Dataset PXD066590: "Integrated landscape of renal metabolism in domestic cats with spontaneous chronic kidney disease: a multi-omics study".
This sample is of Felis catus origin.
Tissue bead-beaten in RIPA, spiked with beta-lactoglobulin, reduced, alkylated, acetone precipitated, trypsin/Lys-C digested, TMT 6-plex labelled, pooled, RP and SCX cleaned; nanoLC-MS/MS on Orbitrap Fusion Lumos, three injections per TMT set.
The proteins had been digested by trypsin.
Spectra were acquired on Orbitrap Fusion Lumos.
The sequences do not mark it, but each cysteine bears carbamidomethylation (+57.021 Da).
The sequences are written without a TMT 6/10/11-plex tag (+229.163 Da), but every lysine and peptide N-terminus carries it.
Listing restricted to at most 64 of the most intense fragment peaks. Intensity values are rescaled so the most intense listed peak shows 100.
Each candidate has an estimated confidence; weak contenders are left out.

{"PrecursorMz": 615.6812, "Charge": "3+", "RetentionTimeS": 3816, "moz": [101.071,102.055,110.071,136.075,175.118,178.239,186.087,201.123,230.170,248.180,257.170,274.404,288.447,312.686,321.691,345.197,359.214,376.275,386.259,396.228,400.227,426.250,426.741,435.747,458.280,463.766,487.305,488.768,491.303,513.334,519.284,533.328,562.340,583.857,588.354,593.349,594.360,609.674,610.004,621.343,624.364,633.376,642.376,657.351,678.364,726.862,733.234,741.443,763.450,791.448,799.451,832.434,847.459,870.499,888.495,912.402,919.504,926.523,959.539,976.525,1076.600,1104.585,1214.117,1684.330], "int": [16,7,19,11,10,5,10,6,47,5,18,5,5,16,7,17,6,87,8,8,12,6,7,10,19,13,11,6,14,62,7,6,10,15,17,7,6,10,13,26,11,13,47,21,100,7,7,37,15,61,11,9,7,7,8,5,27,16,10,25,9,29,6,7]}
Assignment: DIYGLQGQVEHK, 0.99
Monoisotopic mass: 1844.0198 Da
Precursor mass error: +1.1 ppm
Matched intensity: 74%
Backbone bonds with an ion: 11 of 11
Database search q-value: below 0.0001
Protein: Lipid droplet-associated hydrolase (LDAH, A0ABI7X6N9)
Protein positions: 120-131
Protein's organism: Felis catus
Observed mass: 1844.022 Da
Peak annotations: imm Q (101.071); imm E (102.055); imm H (110.071); imm Y (136.075); internal QG (186.087); intact tag (230.170); y(2)^2 (257.170); y(3)-H2O^2 (312.686); y(3)^2 (321.691); b(1) (345.197); y(1) (376.275); y(5)-H2O^2 (426.250); y(5)-NH3^2 (426.741); b(2) (458.280); y(6)^2 (463.766); y(2) (513.334); y(7)-NH3^2 (519.284); a(3) (593.349); p-H2O^3 (609.674); p-NH3^3 (610.004); b(3) (621.343); y(3)-H2O (624.364); y(3) (642.376); b(4) (678.364); b(11)-NH3^2 (726.862); y(4) (741.443); a(5) (763.450); b(5) (791.448); b(6) (919.504); y(6) (926.523); b(7) (976.525); b(8) (1104.585)